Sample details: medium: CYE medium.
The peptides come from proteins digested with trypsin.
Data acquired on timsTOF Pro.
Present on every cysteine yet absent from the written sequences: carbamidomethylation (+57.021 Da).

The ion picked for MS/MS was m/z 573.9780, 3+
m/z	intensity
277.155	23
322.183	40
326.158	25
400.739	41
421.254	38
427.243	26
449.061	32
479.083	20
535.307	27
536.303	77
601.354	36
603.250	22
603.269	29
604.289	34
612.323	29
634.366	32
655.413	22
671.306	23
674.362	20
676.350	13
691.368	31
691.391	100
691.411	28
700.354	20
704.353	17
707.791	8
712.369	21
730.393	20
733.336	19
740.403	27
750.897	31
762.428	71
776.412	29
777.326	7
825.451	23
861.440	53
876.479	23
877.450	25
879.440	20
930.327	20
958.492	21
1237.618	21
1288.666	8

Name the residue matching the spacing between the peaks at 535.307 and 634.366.
They sit 99.059 apart, and that matches valine (V) (residue mass 99.068).

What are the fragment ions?
322.18 y(2) | 421.25 y(3) | 535.31 y(4) | 634.37 y(5) | 674.36 y(6)-NH3 | 691.37 b(13)-NH3(2+) | 691.39 y(6) | 712.37 b(6)-H2O | 730.39 b(6) | 762.43 y(7) | 825.45 b(7)-H2O | 877.45 y(8) | 958.49 b(8)

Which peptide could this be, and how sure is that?
EIIKDMIDAGVNVFR 99%

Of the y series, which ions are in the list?
y2, y3, y4, y5, y6, y7 and y8.